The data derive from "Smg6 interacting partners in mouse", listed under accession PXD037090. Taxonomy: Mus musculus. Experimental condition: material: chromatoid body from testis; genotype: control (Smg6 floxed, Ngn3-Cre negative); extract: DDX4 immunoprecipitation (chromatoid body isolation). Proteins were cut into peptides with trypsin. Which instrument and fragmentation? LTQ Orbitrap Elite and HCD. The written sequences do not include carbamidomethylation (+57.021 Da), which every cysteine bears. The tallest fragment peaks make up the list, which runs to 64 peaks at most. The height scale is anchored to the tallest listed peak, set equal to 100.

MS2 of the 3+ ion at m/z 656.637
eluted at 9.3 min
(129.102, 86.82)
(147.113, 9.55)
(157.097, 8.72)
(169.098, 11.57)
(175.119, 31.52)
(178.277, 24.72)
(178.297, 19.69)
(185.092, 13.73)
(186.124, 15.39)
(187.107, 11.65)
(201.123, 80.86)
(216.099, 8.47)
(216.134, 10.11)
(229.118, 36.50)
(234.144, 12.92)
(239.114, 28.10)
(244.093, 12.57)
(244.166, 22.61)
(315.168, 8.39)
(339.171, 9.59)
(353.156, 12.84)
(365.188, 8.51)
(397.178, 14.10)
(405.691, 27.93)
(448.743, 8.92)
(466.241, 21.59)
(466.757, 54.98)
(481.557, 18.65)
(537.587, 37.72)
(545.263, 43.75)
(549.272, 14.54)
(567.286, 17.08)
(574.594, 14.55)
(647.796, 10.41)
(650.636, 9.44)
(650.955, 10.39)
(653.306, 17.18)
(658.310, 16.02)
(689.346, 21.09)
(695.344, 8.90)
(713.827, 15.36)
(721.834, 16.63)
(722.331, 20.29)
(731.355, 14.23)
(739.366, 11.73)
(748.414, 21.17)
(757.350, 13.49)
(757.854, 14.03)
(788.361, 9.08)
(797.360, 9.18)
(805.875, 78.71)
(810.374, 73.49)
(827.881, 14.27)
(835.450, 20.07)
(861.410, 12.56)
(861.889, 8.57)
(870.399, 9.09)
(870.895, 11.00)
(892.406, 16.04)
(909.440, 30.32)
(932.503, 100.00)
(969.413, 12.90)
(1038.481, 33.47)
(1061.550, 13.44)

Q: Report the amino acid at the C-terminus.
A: It is arginine (R).

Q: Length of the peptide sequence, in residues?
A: 17 amino acid residues.

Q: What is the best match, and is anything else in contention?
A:
1. DLEPAHTDSRDQSFGHR [99%]

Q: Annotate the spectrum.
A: 175.119: y1, 731.355: y6, 545.263: y9²⁺, 653.306: y11²⁺, 721.834: y12²⁺, 757.350: y13²⁺, 805.875: y14²⁺, 537.587: y14³⁺, 870.399: y15²⁺, 229.118: b2, 797.360: y14-NH3²⁺, 861.889: y15-NH3²⁺, 201.123: a2, 650.636: prec-H2O³⁺, 650.955: prec-NH3³⁺, 722.331: y12²⁺ 13C, 757.854: y13²⁺ 13C, 870.895: y15²⁺ 13C
Likely interfering peptide: THNLTQDVEPSTSTSKPK (3+, m/z 657.33): 147.113: y1, 239.114: b2, 244.166: y2, 353.156: b3, 466.241: b4, 567.286: b5, 695.344: b6, 810.374: b7, 835.450: y8, 909.440: b8, 932.503: y9, 1038.481: b9, 1061.550: y10